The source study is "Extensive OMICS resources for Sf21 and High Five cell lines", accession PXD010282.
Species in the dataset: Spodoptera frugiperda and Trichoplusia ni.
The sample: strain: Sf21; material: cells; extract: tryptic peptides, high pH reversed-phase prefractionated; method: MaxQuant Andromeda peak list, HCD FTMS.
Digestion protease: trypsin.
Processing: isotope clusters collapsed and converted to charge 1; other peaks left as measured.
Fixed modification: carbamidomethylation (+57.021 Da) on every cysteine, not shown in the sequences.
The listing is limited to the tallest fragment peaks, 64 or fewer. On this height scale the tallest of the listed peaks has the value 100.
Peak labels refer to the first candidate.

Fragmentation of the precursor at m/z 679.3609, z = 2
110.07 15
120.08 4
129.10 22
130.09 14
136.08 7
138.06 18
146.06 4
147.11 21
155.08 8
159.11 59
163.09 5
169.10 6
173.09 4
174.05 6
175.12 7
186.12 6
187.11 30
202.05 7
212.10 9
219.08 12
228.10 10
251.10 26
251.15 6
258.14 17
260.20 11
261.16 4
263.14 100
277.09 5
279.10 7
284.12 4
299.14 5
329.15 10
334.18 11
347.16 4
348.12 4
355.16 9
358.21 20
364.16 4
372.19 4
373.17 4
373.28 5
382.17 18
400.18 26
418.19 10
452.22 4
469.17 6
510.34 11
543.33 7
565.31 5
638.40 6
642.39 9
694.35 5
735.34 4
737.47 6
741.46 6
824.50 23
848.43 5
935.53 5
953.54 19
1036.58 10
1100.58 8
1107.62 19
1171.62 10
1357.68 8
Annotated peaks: Imm-H 110.07, y(1)-H2O 129.10, y(1)-NH3 130.09, y(1) 147.11, a(2) 159.11, b(2)-H2O 169.10, b(2) 187.11, b(3) 258.14, y(2) 260.20, int(AM[+15.9949]E) 348.12, y(3) 373.28, y(4) 510.34, y(5) 638.40, y(6) 737.47, y(7) 824.50, y(8)-H2O 935.53, y(8) 953.54, y(9)-CH4SO 1036.58, y(9) 1100.58, y(10)-CH4SO 1107.62, y(10) 1171.62
Proposed sequence: SVAM[+15.9949]ESVQHLLK
Posterior probability: 99%
Elemental formula: C58H100N16O19S | Monoisotopic mass: 1356.7071 Da | Error: +0.1 ppm | Bond coverage: 10 of 11 | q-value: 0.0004 | Observed mass: 1356.707 Da | Order not shown by the fragments: S1-V2